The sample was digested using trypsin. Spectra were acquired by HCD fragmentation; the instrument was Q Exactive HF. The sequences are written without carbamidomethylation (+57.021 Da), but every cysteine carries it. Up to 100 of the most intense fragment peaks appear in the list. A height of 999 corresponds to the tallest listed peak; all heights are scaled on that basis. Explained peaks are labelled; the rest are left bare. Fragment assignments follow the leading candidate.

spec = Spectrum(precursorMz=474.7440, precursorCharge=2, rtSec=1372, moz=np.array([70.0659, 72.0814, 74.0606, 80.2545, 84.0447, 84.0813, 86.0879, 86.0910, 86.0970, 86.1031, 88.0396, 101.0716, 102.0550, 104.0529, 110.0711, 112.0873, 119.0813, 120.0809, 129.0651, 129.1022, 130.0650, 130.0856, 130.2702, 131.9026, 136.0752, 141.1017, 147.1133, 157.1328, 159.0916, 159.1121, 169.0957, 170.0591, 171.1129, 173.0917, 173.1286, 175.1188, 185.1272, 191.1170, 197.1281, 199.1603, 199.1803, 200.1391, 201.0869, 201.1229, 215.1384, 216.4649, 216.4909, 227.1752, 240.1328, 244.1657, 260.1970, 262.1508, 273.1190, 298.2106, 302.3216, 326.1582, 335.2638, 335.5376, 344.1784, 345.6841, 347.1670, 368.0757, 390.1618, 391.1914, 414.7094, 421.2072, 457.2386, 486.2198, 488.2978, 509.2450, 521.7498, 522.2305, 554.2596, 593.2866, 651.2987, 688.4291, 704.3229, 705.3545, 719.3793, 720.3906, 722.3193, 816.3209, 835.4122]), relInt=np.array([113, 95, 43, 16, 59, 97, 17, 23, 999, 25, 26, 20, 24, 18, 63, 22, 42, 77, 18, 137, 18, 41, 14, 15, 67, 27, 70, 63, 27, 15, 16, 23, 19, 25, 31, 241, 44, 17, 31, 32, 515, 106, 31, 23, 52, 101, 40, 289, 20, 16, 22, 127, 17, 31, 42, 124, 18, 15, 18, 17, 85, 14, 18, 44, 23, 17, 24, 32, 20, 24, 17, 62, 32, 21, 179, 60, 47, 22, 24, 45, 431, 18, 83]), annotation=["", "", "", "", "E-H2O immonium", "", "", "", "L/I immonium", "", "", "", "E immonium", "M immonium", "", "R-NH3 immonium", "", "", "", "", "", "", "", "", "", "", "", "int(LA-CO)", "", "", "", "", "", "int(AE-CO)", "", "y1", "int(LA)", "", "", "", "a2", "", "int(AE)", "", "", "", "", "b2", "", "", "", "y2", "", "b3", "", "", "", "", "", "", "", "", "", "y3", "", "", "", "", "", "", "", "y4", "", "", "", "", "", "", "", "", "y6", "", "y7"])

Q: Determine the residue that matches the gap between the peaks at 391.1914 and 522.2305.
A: The residue matching the gap of 131.0391 is methionine (M), residue mass 131.0405.

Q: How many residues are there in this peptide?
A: Length: 8 residues.

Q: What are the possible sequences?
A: {"LLAEMESR": "99%"}

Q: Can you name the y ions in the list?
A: y1, y2, y3, y4, y6 and y7.